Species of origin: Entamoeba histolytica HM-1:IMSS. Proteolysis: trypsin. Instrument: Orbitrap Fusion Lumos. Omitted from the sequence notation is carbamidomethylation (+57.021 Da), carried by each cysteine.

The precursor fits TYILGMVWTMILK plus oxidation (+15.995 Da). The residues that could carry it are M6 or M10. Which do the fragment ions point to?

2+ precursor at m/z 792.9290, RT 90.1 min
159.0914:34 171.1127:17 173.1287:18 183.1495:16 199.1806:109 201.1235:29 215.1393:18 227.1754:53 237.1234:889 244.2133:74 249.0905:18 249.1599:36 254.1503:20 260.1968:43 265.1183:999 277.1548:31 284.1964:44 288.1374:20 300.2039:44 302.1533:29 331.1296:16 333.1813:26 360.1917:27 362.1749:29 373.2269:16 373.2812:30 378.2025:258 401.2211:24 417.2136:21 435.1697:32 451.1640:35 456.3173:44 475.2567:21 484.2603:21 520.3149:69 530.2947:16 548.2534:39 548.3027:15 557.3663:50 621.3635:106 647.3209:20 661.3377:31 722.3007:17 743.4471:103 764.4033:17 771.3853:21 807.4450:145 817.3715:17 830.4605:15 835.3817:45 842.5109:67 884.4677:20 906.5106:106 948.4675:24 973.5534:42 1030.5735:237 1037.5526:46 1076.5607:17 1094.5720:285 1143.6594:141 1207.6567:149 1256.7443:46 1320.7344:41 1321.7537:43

With the modification at M10, the peptide reads TYILGMVWTM[+15.9949]ILK. The observation of y5 at 621.3635, y6 at 807.4450 and y7 at 906.5106 is consistent with M10 and inconsistent with M6.

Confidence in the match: 99%
Identified fragments: 159.0914 -> imm. W | 171.1127 -> internal LG | 199.1806 -> internal IL-28 | 227.1754 -> internal IL | 237.1234 -> a2 | 249.0905 -> internal TM[+15.9949] | 249.1599 -> internal YI-28 | 260.1968 -> y2 | 265.1183 -> b2 | 277.1548 -> internal YI | 284.1964 -> internal ILG | 288.1374 -> internal GMV | 302.1533 -> internal LGM | 360.1917 -> b3-18 | 362.1749 -> internal TM[+15.9949]I | 373.2812 -> y3 | 378.2025 -> b3 | 401.2211 -> internal LGMV | 435.1697 -> internal WTM[+15.9949] | 456.3173 -> y4-64 | 475.2567 -> internal TM[+15.9949]IL | 520.3149 -> y4 | 530.2947 -> b5-18 | 548.2534 -> internal WTM[+15.9949]I | 548.3027 -> b5 | 557.3663 -> y5-64 | 621.3635 -> y5 | 661.3377 -> b6-18 | 743.4471 -> y6-64 | 807.4450 -> y6 | 842.5109 -> y7-64 | 906.5106 -> y7 | 973.5534 -> y8-64 | 1030.5735 -> y9-64 | 1037.5526 -> y8 | 1076.5607 -> y9-18 | 1094.5720 -> y9 | 1143.6594 -> y10-64 | 1207.6567 -> y10 | 1256.7443 -> y11-64 | 1320.7344 -> y11